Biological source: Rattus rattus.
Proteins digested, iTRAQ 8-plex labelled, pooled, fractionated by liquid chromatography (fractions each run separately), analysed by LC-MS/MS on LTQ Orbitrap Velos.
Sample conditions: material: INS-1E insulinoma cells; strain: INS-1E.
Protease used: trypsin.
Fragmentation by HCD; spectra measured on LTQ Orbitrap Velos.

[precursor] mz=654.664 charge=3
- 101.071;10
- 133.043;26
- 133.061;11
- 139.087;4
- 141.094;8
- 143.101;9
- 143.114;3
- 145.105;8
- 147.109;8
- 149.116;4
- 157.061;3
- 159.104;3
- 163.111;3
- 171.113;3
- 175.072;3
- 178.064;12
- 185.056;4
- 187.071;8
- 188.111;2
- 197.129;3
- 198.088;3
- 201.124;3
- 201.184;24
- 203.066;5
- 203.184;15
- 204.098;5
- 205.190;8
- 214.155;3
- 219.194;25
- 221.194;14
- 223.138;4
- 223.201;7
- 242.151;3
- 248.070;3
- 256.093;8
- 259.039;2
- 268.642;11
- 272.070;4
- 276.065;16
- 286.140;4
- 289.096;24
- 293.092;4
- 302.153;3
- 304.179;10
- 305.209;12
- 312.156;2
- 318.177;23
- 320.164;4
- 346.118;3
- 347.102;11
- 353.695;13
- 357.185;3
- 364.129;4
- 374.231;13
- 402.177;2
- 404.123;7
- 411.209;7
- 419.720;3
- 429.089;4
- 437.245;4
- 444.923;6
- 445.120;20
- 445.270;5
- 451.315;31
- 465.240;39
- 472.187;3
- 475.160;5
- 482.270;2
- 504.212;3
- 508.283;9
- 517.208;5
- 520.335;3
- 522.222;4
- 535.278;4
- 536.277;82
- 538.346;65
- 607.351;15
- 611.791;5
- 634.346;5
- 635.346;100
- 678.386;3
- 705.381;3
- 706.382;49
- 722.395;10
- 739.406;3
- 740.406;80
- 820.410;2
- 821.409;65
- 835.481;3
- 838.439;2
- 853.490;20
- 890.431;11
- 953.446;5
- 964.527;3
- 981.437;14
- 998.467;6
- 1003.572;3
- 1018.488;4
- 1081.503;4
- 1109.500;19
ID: [iTRAQ8plex]-C[Carbamidomethyl]AVADC[Carbamidomethyl]QLSDSK[iTRAQ8plex]
Reliability: 99%
Also possible: -
Modified residues: an iTRAQ 8-plex tag on the N-terminus, carbamidomethylation on C1, carbamidomethylation on C6 and an iTRAQ 8-plex tag on K12; Theoretical neutral mass: 1960.9808 Da; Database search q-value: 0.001; Protein match: Family with sequence similarity 135, member A (Fam135a, A0A8I5ZQV8); Order not shown by the fragments: S9-D10
Annotation:
immonium Q 101.071
immonium C(cam) 133.043
AV-CO internal 143.114
AV internal 171.113
SD-CO internal 175.072
SD-H2O internal 185.056
AD internal 187.071
LS internal 201.124
SD internal 203.066
QL-CO internal 214.155
QL internal 242.151
DC[Carbamidomethyl]-CO internal 248.070
DC[Carbamidomethyl] internal 276.065
VAD internal 286.140
C[Carbamidomethyl]Q internal 289.096
cleaved tag 305.209
ADC[Carbamidomethyl] internal 347.102
C[Carbamidomethyl]QL internal 402.177
DC[Carbamidomethyl]Q internal 404.123
a1 437.245
y1 451.315
b1 465.240
ADC[Carbamidomethyl]Q internal 475.160
y6-H2O++ 482.270
a2 508.283
DC[Carbamidomethyl]QL internal 517.208
y2-H2O 520.335
b2 536.277
y2 538.346
a3 607.351
b3 635.346
a4 678.386
b4 706.382
y4-H2O 722.395
y4 740.406
b5 821.409
y5-H2O 835.481
y5 853.490
a6 953.446
y6-NH3 964.527
b6 981.437
a7 1081.503
b7 1109.500